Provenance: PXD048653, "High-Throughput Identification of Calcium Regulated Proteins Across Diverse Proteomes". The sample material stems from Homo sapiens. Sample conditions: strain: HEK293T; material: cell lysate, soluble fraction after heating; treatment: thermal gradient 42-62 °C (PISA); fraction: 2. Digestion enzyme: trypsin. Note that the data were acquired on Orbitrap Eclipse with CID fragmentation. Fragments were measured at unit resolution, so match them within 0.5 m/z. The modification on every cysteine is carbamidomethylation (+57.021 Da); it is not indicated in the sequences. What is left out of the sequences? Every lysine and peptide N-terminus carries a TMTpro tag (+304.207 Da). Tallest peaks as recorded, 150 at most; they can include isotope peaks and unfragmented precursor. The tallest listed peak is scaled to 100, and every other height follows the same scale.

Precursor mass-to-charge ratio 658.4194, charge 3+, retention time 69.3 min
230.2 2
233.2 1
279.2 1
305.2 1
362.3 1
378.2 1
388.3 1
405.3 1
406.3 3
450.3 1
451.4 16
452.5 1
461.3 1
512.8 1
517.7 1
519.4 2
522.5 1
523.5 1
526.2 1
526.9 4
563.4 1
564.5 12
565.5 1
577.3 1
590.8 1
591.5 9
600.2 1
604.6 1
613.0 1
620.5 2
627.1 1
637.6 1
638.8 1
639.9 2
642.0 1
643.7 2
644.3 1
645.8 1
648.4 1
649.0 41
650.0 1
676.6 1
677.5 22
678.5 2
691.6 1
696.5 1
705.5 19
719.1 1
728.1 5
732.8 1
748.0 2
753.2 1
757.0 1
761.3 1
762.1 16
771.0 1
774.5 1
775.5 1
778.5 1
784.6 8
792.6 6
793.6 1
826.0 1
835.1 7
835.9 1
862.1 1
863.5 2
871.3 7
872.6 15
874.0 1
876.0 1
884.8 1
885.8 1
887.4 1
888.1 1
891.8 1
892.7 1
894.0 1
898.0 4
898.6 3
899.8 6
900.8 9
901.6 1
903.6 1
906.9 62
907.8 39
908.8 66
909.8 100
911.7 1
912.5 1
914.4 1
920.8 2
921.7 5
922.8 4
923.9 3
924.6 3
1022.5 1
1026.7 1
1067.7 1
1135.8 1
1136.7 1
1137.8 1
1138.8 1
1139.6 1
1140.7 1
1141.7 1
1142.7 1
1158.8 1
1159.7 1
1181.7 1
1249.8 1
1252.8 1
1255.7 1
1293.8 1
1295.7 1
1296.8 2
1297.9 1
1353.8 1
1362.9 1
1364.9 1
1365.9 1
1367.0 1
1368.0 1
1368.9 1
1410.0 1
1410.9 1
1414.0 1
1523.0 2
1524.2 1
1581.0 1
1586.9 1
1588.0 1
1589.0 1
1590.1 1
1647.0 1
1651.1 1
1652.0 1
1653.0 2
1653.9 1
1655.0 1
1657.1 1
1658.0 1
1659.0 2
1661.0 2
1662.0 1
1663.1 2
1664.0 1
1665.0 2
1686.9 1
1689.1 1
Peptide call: TLTKEDIIK, secure
Modified residues: only the fixed ones | Chemical formula: C71[13C]21H160N14[15N]6O25 | Bonds covered: 8 of 8 | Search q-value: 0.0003 | Organism: Homo sapiens | Residues whose order the peaks leave open: none
Peak labels:
406.3  b1
451.4  y1
452.5  y1 isotope
519.4  b2
526.9  b4++
564.5  y2
565.5  y2 isotope
591.5  b5++
620.5  b3
649.0  b6++
677.5  y3
678.5  y3 isotope
705.5  b7++
728.1  y7++
762.1  b8++
784.6  y8++
792.6  y4
793.6  y4 isotope
921.7  y5
922.8  y5 isotope
1296.8  b6
1297.9  b6 isotope